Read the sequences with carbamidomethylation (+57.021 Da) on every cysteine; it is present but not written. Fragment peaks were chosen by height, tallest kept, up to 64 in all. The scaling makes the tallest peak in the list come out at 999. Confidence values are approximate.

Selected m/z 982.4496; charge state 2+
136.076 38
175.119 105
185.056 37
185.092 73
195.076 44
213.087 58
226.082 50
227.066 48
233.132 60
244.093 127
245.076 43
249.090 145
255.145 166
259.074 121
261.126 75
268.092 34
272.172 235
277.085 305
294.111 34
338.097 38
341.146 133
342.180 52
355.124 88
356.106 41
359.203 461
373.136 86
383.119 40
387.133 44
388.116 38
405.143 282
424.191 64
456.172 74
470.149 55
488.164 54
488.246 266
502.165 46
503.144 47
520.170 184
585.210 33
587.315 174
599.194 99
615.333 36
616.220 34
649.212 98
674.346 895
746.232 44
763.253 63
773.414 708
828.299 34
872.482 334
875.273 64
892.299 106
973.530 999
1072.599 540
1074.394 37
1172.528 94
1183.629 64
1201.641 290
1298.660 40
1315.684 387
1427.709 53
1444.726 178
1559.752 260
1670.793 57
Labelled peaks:
* 175.12 = y1
* 185.09 = internal SP
* 213.09 = b2-CH4SO
* 227.07 = internal DE-H2O
* 244.09 = internal QD
* 245.08 = internal DE
* 249.09 = a2
* 255.15 = y2-NH3
* 259.07 = b2-H2O
* 272.17 = y2
* 277.09 = b2
* 341.15 = b3-CH4SO
* 342.18 = y3-NH3
* 355.12 = internal EQD-H2O
* 359.20 = y3
* 373.14 = internal EQD
* 387.13 = b3-H2O
* 388.12 = b3-NH3
* 405.14 = b3
* 456.17 = b4-CH4SO
* 488.16 = internal DENE
* 488.25 = y4
* 502.17 = b4-H2O
* 503.14 = b4-NH3
* 520.17 = b4
* 585.21 = b5-CH4SO
* 587.32 = y5
* 649.21 = b5
* 674.35 = y6
* 746.23 = b6-NH3
* 763.25 = b6
* 773.41 = y7
* 828.30 = b7-CH4SO
* 872.48 = y8
* 875.27 = b7-NH3
* 892.30 = b7
* 973.53 = y9
* 1072.60 = y10
* 1074.39 = b9-H2O
* 1183.63 = y11-H2O
* 1201.64 = y11
* 1298.66 = y12-NH3
* 1315.68 = y12
* 1427.71 = y13-NH3
* 1444.73 = y13
* 1559.75 = y14
* 1670.79 = y15-NH3
Top candidate: M[Oxidation]EQDENEVTVVSVESPR
Reliability: firm
Other possibilities: -
Calculated monoisotopic mass: 1962.8841 Da; Cleavages seen: 15 of 16; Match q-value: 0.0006; Precursor neutral mass: 1962.885 Da

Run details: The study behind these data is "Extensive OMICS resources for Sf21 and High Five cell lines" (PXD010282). Species listed for the study: Spodoptera frugiperda and Trichoplusia ni. The enzyme used for digestion was trypsin. Processing: isotope clusters collapsed and converted to charge 1; other peaks left as measured.